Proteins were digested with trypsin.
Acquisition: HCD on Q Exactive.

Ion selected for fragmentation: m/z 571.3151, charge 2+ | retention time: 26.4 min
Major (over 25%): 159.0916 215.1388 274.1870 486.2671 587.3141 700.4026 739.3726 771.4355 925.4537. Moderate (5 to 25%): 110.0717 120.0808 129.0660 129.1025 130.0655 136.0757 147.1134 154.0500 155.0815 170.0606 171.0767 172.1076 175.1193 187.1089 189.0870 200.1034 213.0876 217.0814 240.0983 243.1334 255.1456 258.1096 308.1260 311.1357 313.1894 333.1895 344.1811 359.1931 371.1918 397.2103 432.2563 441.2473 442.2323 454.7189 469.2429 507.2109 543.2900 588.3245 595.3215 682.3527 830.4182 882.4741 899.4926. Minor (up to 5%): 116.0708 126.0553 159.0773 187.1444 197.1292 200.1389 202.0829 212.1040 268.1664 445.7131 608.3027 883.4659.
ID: LEQALTPDVR
Estimated confidence: 99%
Chemical formula: C49H84N14O17
Calculated monoisotopic mass: 1140.6139 Da
Mass error: +1.5 ppm
Bond coverage: 7 of 9
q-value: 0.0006
Fragment assignments:
274.1870	y(2)
771.4355	y(7)
215.1388	a(2)
486.2671	y(4)
700.4026	y(6)
587.3141	y(5)
899.4926	y(8)
175.1193	y(1)
243.1334	b(2)
441.2473	y(8)-H2O++
371.1918	b(3)
882.4741	y(8)-NH3
240.0983	internal EQ-H2O
200.1034	internal QA
213.0876	internal PD
442.2323	b(4)
258.1096	internal EQ
469.2429	y(4)-NH3
313.1894	internal QAL
172.1076	internal QA-CO